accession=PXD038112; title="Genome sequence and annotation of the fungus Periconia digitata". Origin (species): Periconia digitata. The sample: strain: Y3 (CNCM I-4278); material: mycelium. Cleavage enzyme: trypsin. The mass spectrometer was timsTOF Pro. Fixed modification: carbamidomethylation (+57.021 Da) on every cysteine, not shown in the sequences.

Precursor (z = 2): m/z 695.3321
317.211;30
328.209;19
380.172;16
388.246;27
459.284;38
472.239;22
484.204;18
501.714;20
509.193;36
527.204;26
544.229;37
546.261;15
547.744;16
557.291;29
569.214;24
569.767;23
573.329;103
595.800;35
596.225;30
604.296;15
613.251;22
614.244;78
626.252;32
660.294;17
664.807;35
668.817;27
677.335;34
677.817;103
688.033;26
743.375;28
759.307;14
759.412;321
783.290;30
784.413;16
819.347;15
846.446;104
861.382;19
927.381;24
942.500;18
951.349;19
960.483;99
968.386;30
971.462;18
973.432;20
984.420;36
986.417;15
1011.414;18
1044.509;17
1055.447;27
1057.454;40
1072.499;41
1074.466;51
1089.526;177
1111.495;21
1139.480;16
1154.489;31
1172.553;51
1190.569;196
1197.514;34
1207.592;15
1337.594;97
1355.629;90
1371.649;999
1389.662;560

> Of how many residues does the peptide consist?
The peptide has 13 residues.

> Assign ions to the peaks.
317.211 y3, 388.246 y4, 459.284 y5, 472.239 y9-NH3(2+), 527.204 b5-NH3, 544.229 b5, 573.329 y6, 595.800 y11(2+), 613.251 b6-H2O, 614.244 b6-NH3, 759.412 y7, 846.446 y8, 960.483 y9, 984.420 b9-H2O, 1055.447 b10-H2O, 1072.499 y10-NH3, 1089.526 y10, 1172.553 b11, 1190.569 y11, 1389.662 precursor

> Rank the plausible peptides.
  QATENSWNAAVAK, 99%

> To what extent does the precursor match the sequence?
The error is -13.5 ppm relative to the theoretical m/z of 695.3415.